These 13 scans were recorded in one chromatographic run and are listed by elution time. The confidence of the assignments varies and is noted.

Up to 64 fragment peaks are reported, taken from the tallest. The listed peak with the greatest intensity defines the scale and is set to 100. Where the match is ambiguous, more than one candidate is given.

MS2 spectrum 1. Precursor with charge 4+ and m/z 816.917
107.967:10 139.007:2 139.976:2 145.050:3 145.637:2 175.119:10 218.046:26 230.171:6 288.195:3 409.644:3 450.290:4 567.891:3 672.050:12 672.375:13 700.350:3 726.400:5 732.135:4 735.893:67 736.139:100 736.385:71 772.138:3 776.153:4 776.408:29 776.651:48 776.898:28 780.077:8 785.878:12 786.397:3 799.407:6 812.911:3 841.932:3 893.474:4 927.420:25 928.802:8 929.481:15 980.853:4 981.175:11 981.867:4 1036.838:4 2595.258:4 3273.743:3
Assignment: unknown

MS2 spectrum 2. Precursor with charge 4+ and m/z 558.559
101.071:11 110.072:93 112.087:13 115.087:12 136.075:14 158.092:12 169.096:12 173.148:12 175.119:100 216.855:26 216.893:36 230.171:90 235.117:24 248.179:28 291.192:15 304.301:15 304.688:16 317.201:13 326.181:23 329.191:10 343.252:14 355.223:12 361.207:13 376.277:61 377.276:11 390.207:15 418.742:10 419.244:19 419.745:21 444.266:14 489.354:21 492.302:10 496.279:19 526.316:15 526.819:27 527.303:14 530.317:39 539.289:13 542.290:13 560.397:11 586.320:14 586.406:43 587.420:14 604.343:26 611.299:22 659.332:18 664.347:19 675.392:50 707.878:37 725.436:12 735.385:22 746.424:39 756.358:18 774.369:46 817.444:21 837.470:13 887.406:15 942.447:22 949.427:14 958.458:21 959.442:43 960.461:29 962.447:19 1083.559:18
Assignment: [TMT6plex]-LSSSAAAPPHPHC[Carbamidomethyl]EALK[TMT6plex], strong
Bond coverage: 9 of 16
Fragment annotation:
110.072  immonium H
230.171  cleaved tag
343.252  b1
376.277  y1
489.354  y2
542.290  y7 2+
560.397  y3
604.343  b4
675.392  b5
707.878  y10 2+
746.424  b6

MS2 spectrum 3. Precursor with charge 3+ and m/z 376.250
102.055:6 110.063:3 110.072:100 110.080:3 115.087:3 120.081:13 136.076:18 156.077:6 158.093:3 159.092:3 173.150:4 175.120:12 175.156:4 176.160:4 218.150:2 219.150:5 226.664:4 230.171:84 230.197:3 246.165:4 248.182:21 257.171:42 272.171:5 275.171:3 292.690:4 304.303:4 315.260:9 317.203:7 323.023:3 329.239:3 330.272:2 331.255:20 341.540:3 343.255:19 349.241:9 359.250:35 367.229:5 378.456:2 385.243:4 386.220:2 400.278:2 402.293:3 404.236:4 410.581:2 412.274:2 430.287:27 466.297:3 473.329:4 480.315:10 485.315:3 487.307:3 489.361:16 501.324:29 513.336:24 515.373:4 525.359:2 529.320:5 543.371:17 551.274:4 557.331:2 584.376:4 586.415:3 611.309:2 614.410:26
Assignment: [TMT6plex]-LLSRRPR, weak
Fragment annotation:
158.093  y1-NH3
175.120  y1
230.171  cleaved tag
272.171  y2
292.690  y4 2+
315.260  a1
343.255  b1
515.373  a3
525.359  b3-H2O
543.371  b3
584.376  y4

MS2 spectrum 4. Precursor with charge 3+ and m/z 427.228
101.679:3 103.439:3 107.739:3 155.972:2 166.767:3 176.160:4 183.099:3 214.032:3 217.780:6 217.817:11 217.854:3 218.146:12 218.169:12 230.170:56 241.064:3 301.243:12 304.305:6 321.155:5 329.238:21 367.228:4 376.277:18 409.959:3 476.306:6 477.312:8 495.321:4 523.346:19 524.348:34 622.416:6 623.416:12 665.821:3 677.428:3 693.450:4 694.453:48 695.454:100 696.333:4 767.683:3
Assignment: unassigned

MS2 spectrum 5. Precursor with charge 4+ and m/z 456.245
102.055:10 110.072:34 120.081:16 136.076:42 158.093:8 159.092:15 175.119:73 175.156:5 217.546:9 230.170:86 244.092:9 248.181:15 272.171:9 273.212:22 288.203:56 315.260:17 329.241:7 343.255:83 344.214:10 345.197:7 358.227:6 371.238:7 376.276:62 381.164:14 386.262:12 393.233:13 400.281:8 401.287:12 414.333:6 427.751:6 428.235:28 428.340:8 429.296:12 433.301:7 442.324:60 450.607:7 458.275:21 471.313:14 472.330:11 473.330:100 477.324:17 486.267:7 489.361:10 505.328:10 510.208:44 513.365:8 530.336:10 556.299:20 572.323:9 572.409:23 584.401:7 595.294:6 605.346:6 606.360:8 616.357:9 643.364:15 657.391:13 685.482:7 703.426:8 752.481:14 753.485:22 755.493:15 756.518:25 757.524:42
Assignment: unassigned

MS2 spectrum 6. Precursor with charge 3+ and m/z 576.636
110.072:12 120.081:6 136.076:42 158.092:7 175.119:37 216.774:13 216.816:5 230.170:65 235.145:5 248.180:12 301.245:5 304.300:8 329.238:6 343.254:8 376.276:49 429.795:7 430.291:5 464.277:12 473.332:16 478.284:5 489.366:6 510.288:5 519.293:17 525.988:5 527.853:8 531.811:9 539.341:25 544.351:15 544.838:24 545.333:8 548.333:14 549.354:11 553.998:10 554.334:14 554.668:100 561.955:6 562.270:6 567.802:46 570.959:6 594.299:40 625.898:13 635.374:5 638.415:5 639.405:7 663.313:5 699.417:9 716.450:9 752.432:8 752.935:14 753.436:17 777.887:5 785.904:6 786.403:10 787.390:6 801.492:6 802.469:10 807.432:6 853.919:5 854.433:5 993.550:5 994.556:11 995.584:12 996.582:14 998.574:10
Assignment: none found

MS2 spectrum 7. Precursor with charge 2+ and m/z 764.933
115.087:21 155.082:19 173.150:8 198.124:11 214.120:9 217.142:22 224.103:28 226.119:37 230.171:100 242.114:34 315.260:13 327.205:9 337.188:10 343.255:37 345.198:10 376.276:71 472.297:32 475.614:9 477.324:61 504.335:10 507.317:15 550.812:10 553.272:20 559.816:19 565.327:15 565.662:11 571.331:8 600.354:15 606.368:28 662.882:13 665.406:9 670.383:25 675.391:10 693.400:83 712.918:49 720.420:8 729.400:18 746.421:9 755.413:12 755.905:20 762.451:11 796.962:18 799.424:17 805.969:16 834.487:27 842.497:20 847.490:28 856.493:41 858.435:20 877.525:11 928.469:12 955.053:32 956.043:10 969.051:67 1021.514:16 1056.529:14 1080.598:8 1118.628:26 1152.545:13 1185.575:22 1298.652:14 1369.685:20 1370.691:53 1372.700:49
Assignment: unassigned
A peptide near this m/z would explain some peaks: [TMT6plex]-LEQEEYMK[TMT6plex] (2+), giving y1 376.276, b2 472.297, y2 507.317, b3 600.354, y3 670.383, b4 729.400, y4 799.424, b5 858.435, y5 928.469, y6 1056.529, b7 1152.545

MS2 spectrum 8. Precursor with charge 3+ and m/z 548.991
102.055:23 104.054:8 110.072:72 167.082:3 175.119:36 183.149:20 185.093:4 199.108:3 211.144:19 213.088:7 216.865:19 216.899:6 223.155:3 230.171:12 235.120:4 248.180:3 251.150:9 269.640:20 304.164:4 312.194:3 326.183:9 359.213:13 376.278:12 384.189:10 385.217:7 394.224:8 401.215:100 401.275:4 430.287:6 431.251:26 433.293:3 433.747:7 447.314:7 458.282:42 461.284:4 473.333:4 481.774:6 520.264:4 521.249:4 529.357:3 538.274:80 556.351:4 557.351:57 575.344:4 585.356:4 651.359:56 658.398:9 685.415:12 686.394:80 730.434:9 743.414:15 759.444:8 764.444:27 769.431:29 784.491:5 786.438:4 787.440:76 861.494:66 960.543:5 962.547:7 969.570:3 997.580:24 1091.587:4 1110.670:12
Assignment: [TMT6plex]-LSVSNMVHTAK[TMT6plex], moderate
Fragment annotation:
104.054  immonium M
110.072  immonium H
230.171  cleaved tag
376.278  y1
430.287  b2
447.314  y2
529.357  b3
685.415  y4
730.434  b5
784.491  y5
960.543  b7
Further peaks fit a co-eluting peptide: [TMT6plex]-EVVETPLLHPER (3+), giving y1 175.119, y2 304.164, y3 401.215, b2 458.282, y4 538.274, b3 557.351, y5 651.359, b4 686.394, y6 764.444, b5 787.440, y7 861.494, y8 962.547, b7 997.580, y9 1091.587, b8 1110.670

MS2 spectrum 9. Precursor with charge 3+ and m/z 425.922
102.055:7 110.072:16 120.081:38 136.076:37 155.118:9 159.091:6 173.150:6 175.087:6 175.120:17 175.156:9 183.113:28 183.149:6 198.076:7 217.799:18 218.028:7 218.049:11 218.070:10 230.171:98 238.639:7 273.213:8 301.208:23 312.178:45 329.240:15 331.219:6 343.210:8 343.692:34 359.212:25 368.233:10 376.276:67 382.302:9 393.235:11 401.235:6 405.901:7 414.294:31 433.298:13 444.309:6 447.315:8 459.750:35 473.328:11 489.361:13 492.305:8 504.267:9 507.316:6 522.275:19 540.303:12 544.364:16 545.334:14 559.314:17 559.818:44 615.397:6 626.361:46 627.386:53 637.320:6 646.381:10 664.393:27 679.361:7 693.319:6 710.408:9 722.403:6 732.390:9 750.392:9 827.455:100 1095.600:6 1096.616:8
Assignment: [TMT6plex]-ATLGC[Carbamidomethyl]APK[TMT6plex], weak
Fragment annotation:
230.171  cleaved tag
273.213  a1
301.208  b1
376.276  y1
473.328  y2
544.364  y3
732.390  b5

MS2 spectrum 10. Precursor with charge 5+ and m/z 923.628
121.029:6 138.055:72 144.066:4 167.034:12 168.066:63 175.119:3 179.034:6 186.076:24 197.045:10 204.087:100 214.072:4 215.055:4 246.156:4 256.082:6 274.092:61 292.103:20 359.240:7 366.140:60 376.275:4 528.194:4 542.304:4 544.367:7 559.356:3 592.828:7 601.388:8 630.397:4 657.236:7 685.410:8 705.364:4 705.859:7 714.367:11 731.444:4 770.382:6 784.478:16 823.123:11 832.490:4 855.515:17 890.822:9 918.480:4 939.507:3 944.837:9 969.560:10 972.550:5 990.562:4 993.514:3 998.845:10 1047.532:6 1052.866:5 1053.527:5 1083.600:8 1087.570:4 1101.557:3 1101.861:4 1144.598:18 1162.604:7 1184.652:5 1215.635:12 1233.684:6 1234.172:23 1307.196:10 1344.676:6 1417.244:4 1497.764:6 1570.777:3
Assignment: no confident match

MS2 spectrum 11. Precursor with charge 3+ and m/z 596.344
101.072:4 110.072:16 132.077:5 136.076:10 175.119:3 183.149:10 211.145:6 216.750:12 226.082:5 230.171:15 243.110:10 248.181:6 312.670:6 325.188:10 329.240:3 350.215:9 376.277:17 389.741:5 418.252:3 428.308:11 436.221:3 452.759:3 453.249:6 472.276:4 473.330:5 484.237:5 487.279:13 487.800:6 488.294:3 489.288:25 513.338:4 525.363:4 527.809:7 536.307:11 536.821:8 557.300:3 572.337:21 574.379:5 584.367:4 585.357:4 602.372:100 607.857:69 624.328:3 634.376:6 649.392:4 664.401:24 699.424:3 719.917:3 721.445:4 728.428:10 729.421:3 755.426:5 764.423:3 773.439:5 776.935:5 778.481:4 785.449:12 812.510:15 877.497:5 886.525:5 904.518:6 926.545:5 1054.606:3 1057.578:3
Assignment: [TMT6plex]-VGQYSLYIGNSK[TMT6plex], weak
Fragment annotation:
101.072  immonium Q
136.076  immonium Y
230.171  cleaved tag
329.240  b1
376.277  y1
634.376  y4
764.423  b5
877.497  b6

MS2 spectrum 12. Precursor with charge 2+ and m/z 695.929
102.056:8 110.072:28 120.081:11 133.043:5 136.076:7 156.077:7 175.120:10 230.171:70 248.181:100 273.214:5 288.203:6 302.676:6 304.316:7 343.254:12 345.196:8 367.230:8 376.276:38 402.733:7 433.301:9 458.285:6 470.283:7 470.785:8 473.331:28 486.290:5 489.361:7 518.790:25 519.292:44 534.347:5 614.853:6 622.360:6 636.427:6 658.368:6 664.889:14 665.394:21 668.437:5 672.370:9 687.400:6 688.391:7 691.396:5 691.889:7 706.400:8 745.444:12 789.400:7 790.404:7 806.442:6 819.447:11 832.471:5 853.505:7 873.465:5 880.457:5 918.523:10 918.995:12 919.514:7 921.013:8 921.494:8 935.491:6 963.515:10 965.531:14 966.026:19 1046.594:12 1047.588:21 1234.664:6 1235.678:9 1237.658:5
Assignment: [TMT6plex]-SFNLQVPK[TMT6plex], weak
Fragment annotation:
120.081  immonium F
230.171  cleaved tag
376.276  y1
473.331  y2
687.400  prec-NH3 2+
691.396  b4
819.447  b5
918.523  b6

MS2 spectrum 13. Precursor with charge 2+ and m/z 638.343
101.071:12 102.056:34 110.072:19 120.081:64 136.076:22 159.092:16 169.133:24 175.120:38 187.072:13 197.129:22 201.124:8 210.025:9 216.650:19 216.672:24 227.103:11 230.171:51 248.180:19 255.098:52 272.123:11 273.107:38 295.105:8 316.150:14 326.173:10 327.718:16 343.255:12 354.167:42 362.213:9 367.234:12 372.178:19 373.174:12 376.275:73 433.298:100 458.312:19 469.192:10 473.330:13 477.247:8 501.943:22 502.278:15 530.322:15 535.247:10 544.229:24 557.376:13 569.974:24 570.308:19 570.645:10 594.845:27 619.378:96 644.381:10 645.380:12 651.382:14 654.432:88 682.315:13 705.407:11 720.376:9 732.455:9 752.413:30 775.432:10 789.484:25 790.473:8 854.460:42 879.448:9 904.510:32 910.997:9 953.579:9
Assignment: unidentified

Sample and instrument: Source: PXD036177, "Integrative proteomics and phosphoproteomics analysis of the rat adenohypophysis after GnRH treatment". The origin of the sample is Rattus norvegicus. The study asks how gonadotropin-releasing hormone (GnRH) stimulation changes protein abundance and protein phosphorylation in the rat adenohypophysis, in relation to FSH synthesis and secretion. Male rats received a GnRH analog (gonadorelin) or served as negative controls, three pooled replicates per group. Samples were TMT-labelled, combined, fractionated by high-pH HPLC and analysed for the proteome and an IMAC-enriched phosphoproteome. Sample conditions: material: adenohypophysis; multiplexed conditions: negative control and GnRH (gonadorelin) treated. Digestion of the proteins employed trypsin. The fragmentation method was HCD, and the measurements were made on Q Exactive HF.